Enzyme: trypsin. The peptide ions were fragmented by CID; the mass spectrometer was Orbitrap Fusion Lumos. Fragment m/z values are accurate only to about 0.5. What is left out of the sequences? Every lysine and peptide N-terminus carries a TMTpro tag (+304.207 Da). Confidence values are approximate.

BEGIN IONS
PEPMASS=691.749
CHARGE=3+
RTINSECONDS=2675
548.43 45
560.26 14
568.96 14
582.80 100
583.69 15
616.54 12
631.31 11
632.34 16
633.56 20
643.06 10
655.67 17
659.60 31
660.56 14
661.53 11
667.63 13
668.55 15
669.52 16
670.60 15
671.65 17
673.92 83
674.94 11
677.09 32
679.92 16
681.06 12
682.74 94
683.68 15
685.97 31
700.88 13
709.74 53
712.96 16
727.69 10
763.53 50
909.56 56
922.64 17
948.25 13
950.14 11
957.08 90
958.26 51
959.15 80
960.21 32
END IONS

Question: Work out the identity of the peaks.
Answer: y2 = 548.43; y5 = 909.56; y6(2+) = 671.65; b5(2+) = 582.80; b7(2+) = 712.96; b8(2+) = 763.53; y3-NH3 = 632.34; b6(2+) or y3-H2O = 631.31; p-H2O(3+) = 685.97

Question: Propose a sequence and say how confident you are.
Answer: ANNQKPYTPK
Reliability: strong, 95%
Other contenders: n/a

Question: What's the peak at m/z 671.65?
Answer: At m/z 671.65 the ion is y6(2+), which denotes the last 6 residues (KPYTPK), charge 2+.

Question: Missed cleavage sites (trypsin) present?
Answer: Missed sites: 0.

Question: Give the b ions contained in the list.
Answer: b5, b7 and b8.

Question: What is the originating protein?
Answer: Spectrin beta chain (beta-Spec, Q00963), residues 371 to 380.